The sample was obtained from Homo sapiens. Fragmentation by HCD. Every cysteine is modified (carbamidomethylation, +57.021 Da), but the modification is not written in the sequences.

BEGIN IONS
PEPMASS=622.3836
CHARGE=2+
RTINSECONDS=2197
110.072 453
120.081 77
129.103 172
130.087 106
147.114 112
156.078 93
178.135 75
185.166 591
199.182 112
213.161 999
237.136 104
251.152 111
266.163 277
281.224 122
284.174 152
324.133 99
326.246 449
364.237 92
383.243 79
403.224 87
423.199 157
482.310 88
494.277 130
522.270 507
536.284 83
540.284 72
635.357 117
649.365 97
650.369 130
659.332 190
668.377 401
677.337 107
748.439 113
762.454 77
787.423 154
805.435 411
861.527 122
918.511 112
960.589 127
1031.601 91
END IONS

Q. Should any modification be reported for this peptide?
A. No modifications to list.

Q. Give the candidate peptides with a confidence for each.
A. LVLIHGEVVHK
Posterior probability: 99%

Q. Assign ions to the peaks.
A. 147.114 y1 +K | 284.174 y2 +H | 383.243 y3 +V | 482.310 y4 +V | 668.377 y6 +GE | 805.435 y7 +H | 403.224 y7²⁺ | 1031.601 y9 +LI | 213.161 b2 +LV | 326.246 b3 +L | 762.454 b7 | 861.527 b8 +V | 960.589 b9 +V | 129.103 y1-H2O | 130.087 y1-NH3 | 266.163 y2-H2O | 650.369 y6-H2O | 787.423 y7-H2O | 185.166 a2 | 237.136 int VH | 251.152 int IH | 324.133 int HGE | 364.237 int LIH | 423.199 int HGEV | 110.072 immonium H